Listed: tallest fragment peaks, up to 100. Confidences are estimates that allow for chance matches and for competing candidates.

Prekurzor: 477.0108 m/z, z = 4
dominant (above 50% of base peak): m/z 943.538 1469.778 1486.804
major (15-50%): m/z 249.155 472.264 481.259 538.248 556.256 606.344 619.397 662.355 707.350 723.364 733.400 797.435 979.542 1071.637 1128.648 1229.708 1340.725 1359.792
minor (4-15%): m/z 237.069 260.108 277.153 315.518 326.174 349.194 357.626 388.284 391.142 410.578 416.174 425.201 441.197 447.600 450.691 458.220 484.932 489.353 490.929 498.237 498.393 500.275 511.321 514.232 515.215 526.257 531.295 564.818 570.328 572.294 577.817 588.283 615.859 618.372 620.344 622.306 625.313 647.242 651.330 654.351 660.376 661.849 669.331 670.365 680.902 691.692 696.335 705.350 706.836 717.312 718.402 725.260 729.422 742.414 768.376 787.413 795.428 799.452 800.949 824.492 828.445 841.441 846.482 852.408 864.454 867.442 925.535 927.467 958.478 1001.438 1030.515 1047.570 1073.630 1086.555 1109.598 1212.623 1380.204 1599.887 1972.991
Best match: AAYLQETGKPLDETLKK
Reliability: 99%
Modifications: none
Calculated monoisotopic mass: 1904.0255 Da
Stretches of unproven order: A1-Y3, Q5-E6, E13-T14, L15-K17
Matched peaks: 388.28 (y3), 618.37 (y5), 733.40 (y6), 846.48 (y7), 943.54 (y8), 472.26 (y8^2), 1071.64 (y9), 1128.65 (y10), 1229.71 (y11), 410.58 (y11^3), 1486.80 (y13), 1599.89 (y14), 925.54 (y8-H2O), 606.34 (y11-H2O^2), 1340.73 (y12-H2O), 1469.78 (y13-NH3), 577.82 (b11-H2O^2), 416.17 (int(QETG)), 556.26 (int(PLDET))

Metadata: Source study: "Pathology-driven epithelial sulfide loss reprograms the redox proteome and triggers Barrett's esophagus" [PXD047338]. The sample was obtained from Homo sapiens. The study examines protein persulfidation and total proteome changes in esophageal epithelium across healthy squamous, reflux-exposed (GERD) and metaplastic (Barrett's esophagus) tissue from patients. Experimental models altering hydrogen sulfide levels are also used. The proteins underwent trypsin digestion. Source instrument: timsTOF Pro 2.